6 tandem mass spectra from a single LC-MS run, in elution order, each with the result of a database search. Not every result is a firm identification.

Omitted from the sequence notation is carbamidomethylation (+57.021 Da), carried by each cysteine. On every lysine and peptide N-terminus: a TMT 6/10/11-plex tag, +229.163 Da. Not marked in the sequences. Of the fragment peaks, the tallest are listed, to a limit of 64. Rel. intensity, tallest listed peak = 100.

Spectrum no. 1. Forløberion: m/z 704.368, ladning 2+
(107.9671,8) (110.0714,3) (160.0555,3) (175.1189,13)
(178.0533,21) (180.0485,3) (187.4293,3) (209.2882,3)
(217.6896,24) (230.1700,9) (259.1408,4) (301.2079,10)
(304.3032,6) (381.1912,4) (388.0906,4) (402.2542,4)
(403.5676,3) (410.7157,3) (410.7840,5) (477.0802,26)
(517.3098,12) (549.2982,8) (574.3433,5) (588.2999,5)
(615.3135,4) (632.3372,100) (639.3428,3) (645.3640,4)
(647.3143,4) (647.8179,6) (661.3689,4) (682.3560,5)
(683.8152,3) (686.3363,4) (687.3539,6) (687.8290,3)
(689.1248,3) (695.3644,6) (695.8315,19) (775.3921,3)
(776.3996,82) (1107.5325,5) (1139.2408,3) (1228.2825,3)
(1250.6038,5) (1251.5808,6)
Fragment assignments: {"175.1189": "y1+", "230.1700": "tag ion", "259.1408": "y2-NH3+", "301.2079": "b1+", "402.2542": "b2+", "574.3433": "b4+", "615.3135": "y6-NH3+", "632.3372": "y6+", "661.3689": "b5+", "695.3644": "prec-H2O++", "776.3996": "b6+", "1107.5325": "y11+"}
Best match: ATTASDPTGTTR
Estimated confidence: more likely than not
Could also be: none in contention

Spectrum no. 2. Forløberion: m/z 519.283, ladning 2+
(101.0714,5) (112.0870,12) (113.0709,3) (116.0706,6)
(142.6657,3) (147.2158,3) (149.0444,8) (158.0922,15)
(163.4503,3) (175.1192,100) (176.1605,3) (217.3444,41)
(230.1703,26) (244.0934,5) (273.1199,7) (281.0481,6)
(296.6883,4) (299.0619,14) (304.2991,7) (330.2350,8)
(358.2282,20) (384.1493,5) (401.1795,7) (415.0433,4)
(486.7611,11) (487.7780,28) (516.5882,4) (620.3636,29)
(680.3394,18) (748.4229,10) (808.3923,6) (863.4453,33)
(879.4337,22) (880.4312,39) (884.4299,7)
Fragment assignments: no ion series assigned
Best match: no peptide assigned

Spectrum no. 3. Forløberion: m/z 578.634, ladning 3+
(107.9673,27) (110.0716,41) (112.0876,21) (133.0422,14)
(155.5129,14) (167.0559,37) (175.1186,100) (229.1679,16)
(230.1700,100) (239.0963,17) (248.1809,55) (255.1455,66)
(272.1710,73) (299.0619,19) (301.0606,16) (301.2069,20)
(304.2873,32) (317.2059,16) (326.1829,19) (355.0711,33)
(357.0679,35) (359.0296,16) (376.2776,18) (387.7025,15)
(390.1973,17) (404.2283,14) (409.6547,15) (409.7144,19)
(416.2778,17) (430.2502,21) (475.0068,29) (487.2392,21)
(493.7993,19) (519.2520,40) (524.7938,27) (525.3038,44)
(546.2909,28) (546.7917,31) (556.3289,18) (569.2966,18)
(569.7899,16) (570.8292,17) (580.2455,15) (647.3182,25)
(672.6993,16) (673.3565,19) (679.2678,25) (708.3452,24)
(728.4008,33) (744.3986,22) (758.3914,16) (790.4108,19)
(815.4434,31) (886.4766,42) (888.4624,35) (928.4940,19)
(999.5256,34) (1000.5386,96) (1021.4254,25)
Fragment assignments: no ion series assigned
Best match: unknown

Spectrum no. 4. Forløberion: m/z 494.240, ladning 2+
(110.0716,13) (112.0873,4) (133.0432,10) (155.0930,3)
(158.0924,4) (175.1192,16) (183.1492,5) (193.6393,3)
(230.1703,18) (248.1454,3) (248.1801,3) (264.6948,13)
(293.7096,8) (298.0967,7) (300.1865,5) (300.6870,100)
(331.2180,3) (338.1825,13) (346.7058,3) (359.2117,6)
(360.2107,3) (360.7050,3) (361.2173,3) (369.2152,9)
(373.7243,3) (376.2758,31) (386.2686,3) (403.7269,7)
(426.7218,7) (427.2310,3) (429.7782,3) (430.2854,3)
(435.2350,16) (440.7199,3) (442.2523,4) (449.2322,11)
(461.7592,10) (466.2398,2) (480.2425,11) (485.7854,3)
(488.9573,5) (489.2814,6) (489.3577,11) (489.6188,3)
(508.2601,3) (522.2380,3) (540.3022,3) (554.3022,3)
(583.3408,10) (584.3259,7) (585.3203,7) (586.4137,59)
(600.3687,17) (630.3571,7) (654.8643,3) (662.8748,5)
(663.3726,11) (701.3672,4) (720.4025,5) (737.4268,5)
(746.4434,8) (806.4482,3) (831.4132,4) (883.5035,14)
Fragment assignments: no ion series assigned
Best match: not identified
Some peaks fit a peptide that may have been co-isolated: RVDHCPIK (3+, m/z 494.96): y1+ 376.2758, y2+ 489.3577, y3+ 586.4137, b3+ 600.3687, b4+ 737.4268, y4+ 746.4434, y5+ 883.5035

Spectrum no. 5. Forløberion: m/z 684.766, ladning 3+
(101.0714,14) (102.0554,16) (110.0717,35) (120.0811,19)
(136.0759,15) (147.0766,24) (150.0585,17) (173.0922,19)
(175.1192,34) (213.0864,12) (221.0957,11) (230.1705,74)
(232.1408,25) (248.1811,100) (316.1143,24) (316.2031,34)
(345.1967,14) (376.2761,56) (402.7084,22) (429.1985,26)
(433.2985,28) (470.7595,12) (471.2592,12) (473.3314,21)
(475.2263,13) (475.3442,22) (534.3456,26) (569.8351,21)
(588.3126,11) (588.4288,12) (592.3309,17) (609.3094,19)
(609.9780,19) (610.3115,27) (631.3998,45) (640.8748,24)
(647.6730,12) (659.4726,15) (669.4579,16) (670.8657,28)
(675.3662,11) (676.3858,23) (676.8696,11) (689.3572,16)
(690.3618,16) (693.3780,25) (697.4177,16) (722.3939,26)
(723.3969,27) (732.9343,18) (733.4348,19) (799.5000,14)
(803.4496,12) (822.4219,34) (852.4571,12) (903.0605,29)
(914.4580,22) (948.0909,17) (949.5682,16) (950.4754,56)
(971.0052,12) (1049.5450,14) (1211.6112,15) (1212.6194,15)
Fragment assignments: no ion series assigned
Best match: none found

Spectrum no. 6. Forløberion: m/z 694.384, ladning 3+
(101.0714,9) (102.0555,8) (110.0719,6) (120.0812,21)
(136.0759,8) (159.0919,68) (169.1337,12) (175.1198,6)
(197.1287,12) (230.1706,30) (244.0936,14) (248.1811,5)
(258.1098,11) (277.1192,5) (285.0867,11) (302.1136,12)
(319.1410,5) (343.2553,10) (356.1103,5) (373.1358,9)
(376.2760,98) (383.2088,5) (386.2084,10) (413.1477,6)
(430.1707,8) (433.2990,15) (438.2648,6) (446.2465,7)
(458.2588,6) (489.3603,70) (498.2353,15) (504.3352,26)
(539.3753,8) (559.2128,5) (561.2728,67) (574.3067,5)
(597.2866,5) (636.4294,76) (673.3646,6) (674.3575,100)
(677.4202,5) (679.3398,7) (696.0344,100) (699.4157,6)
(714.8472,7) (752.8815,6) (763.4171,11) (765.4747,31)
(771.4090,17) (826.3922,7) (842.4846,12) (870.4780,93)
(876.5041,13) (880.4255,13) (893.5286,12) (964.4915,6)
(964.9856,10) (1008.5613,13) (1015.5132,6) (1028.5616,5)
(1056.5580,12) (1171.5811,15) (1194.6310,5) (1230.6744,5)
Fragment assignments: no ion series assigned
Best match: no confident match

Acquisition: The sample was taken from Rattus norvegicus. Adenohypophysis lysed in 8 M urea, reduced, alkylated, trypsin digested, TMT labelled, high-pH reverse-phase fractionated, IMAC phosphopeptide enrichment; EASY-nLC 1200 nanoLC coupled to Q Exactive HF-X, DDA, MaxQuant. Sample details: material: adenohypophysis; multiplexed conditions: negative control and GnRH (gonadorelin) treated. Digestion: trypsin. Dissociation method: HCD.